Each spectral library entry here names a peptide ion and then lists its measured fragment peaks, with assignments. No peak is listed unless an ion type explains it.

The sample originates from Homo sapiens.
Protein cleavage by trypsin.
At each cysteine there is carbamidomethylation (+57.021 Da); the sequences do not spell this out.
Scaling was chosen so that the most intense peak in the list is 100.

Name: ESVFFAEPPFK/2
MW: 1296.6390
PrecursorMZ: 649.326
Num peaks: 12
217.0802 8 b2
298.1408 9 b3-H2O
316.1525 14 b3
391.2372 14 y3
445.2058 7 b4-H2O
470.2788 4 y4-H2O
488.2875 100 y4
599.3185 8 y5-H2O
617.3350 19 y5
688.3665 74 y6
835.4395 60 y7
982.5054 65 y8
How sure: 0.99

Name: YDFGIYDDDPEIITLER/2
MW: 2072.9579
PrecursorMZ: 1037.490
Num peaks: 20
426.1688 2 b3
465.1695 4 b4-H2O
483.1842 5 b4
518.2927 16 y4
568.2785 14 a5
578.2700 2 b5-H2O
596.2684 24 b5
631.3732 12 y5
744.4606 2 y6
759.3381 8 b6
874.3608 3 b7
970.5524 11 y8
989.3832 2 b8
1085.5851 4 y9
1104.4298 2 b9
1200.6149 5 y10
1315.6333 8 y11
1478.7050 12 y12
1795.8827 6 y15
2073.9641 100 parent
How sure: 0.99